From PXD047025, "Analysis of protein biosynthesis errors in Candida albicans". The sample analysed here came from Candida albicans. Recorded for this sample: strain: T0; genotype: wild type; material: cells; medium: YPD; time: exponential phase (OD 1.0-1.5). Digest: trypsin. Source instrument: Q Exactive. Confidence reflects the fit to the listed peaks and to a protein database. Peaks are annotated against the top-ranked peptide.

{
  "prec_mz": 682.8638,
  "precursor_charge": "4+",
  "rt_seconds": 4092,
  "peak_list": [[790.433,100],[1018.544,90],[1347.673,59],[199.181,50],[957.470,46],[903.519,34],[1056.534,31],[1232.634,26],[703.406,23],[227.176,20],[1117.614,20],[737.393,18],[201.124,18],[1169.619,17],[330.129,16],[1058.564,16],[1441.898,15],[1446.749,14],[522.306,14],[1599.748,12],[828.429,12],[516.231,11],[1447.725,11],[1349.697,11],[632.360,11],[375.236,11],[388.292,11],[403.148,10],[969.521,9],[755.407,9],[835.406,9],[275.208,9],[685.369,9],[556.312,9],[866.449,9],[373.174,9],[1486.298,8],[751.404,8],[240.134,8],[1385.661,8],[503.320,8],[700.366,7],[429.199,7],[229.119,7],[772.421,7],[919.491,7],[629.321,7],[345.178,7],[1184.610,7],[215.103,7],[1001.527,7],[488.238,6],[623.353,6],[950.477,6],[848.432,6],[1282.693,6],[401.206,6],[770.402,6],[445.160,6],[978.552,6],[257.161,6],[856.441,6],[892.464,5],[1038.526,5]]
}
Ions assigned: 275.208 [y2] | 388.292 [y3] | 503.320 [y4] | 632.360 [y5] | 703.406 [y6] | 790.433 [y7] | 903.519 [y8] | 1018.544 [y9] | 1117.614 [y10] | 1232.634 [y11] | 1347.673 [y12] | 1446.749 [y13] | 1001.527 [y18++] | 227.176 [b2] | 1282.693 [b12] | 772.421 [y7-H2O] | 1056.534 [y19-H2O++] | 199.181 [a2] | 201.124 [int LS] | 215.103 [int VD] | 229.119 [int EV] | 257.161 [int QK] | 330.129 [int VDD] | 373.174 [int LSDG] | 401.206 [int ISAE] | 403.148 [int SAED] | 429.199 [int VVDD] | 445.160 [int DDVD]
Putative peptide: ILSDGIQKAQEVVDDVDISAEDIKK (99%)
Modifications: none; Formula: C117H198N30O44; Theoretical neutral mass: 2727.4178 Da; Error: +3.0 ppm; Share of listed intensity explained: 63%; Bond coverage: 14 of 24; Order not shown by the fragments: S3-Q7, K8-V12